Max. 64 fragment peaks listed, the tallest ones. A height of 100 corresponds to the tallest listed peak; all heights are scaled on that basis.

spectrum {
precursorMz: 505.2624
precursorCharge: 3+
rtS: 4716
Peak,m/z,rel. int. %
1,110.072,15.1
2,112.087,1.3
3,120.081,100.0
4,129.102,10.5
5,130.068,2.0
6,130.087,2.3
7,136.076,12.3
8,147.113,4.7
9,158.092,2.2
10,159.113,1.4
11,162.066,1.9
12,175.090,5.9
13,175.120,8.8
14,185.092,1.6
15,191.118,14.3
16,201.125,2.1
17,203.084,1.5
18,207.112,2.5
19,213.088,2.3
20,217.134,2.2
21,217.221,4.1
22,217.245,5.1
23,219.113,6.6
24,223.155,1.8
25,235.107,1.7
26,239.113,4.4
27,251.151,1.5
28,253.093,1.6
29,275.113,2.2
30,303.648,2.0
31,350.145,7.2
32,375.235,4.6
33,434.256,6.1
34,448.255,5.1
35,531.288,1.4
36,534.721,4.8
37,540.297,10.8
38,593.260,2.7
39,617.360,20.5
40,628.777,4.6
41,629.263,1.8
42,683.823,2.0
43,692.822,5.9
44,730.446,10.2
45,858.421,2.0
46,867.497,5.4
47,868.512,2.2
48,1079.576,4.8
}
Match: FATDPDHIIESLR
Match confidence: 90%
Error: +5.4 ppm | Backbone bonds with an ion: 7 of 12 | Protein match: Chromosome partition protein Smc (smc, A0AAX1K2Y6) | Residues: 370-382 | Measured neutral mass: 1512.765 Da | Stretches of unproven order: F1-A2, T3-D4, P5-D6, I9-E10, S11-L12
Annotation: 110.07 = immonium H | 112.09 = immonium R-NH3 | 120.08 = immonium F | 158.09 = y1-NH3 | 175.12 = y1 | 185.09 = DP-CO internal | 191.12 = a2 | 201.13 = SL internal | 213.09 = DP internal | 219.11 = b2 | 223.16 = HI-CO internal | 251.15 = HI internal | 253.09 = DH internal | 350.15 = PDH internal | 375.24 = y3 | 434.26 = y7++ | 531.29 = y9-H2O++ | 540.30 = y9++ | 617.36 = y5 | 629.26 = b6-H2O | 730.45 = y6 | 867.50 = y7 | 1079.58 = y9

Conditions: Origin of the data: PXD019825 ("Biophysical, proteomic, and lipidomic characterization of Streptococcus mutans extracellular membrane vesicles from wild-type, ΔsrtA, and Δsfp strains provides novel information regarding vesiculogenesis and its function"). Sample origin: Streptococcus mutans serotype C. The proteins underwent trypsin digestion. The instrument was Q Exactive HF.